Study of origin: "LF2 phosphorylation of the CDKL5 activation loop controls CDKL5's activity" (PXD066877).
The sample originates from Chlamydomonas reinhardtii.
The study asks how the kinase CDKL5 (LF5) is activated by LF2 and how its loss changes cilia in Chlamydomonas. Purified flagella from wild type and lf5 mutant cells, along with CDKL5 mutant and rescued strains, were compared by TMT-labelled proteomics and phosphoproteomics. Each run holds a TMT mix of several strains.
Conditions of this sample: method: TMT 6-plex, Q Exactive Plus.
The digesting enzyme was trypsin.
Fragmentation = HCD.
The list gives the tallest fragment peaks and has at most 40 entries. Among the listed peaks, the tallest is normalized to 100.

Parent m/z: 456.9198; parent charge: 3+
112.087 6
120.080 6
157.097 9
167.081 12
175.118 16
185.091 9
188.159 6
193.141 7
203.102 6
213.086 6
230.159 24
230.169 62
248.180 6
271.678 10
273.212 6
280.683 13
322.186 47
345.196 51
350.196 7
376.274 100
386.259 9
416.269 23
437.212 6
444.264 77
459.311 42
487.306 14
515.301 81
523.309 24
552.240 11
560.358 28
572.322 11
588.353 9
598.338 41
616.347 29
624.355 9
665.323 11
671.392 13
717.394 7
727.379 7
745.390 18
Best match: (+229.16)-DVATETM(+15.99)K(+229.16)
Estimated probability: 0.99
Runners-up: none
Modified residues: a TMT 6/10/11-plex tag on the N-terminus, oxidation on M7 and a TMT 6/10/11-plex tag on K8
Chemical formula: C52[13C]8H103N11[15N]2O20S
Calculated mass: 1367.7372 Da
Precursor error: +0.3 ppm
Matched intensity: 71%
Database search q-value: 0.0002
Neutral mass: 1367.738 Da
Order not shown by the fragments: none
Explained peaks:
mz,ion
376.274,y1
515.301,b3
444.264,b2
230.169,whole tag
345.196,b1
459.311,y2-CH4SO
598.338,b4-H2O
616.347,b4
560.358,y3-CH4SO
523.309,y2
416.269,a2
745.390,b5
487.306,a3
624.355,y3
588.353,a4
717.394,a5
727.379,b5-H2O